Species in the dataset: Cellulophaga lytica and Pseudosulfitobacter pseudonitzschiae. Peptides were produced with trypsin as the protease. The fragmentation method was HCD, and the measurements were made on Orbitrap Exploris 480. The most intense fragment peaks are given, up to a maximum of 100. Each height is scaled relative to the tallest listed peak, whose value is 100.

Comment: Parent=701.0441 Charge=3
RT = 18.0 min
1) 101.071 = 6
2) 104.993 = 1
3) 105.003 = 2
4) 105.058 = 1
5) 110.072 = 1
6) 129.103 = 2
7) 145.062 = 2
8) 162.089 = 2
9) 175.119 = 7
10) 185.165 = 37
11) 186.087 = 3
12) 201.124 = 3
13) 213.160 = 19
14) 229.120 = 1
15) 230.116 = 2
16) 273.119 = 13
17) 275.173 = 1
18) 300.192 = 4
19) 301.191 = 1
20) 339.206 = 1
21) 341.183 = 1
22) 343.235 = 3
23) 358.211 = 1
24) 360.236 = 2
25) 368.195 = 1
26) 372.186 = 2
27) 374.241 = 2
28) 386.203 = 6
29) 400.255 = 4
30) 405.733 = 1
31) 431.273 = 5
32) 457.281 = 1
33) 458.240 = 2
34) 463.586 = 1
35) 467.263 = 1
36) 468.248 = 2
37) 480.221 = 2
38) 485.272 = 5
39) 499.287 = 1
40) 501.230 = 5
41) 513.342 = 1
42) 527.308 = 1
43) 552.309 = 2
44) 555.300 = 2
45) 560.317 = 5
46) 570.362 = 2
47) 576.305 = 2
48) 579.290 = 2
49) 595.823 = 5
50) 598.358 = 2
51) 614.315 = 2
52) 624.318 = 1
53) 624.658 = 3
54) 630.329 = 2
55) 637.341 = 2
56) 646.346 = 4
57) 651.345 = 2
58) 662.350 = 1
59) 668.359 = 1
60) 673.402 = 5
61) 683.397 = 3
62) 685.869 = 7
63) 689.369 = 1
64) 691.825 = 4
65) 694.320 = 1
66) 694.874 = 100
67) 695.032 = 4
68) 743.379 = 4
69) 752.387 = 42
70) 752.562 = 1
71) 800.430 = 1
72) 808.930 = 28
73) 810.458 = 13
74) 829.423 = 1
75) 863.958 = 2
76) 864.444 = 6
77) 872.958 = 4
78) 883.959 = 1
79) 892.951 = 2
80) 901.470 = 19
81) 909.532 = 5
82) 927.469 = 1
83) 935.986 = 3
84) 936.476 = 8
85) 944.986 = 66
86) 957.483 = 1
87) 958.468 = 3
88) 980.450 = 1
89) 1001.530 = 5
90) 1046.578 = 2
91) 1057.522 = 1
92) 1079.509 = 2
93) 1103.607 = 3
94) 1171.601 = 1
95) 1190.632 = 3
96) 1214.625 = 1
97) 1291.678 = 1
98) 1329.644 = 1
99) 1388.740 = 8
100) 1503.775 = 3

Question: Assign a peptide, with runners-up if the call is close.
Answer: VLSGQIDPTSGHVHLEAGKR (99%)

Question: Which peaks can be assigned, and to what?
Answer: 101.071 [imm(Q)] | 110.072 [imm(H)] | 145.062 [int. SG] | 175.119 [y(1)] | 185.165 [a(2)] | 186.087 [int. GQ] | 201.124 [int. LS] | 213.160 [b(2)] | 229.120 [int. ID] | 273.119 [int. SGQ] | 300.192 [b(3)] | 339.206 [b(4)-H2O] | 360.236 [y(3)] | 386.203 [int. LSGQ] | 405.733 [y(7)^2] | 431.273 [y(4)] | 457.281 [a(5)] | 467.263 [b(5)-H2O] | 468.248 [b(5)-NH3] | 480.221 [int. PTSGH] | 485.272 [b(5)] | 552.309 [y(10)^2] | 560.317 [y(5)] | 570.362 [a(6)] | 579.290 [int. PTSGHV] | 595.823 [y(11)^2] | 598.358 [b(6)] | 630.329 [y(18)^3] | 673.402 [y(6)] | 685.869 [y(13)-H2O^2] | 694.874 [y(13)^2] | 743.379 [y(14)-H2O^2] | 752.387 [y(14)^2] | 808.930 [y(15)^2] | 810.458 [y(7)] | 863.958 [y(16)-H2O^2] | 864.444 [y(16)-NH3^2] | 872.958 [y(16)^2] | 892.951 [y(17)-NH3^2] | 901.470 [y(17)^2] | 909.532 [y(8)] | 935.986 [y(18)-H2O^2] | 936.476 [y(18)-NH3^2] | 944.986 [y(18)^2] | 1001.530 [y(19)^2] | 1046.578 [y(9)] | 1103.607 [y(10)] | 1190.632 [y(11)] | 1291.678 [b(13)] | 1388.740 [y(13)] | 1503.775 [y(14)]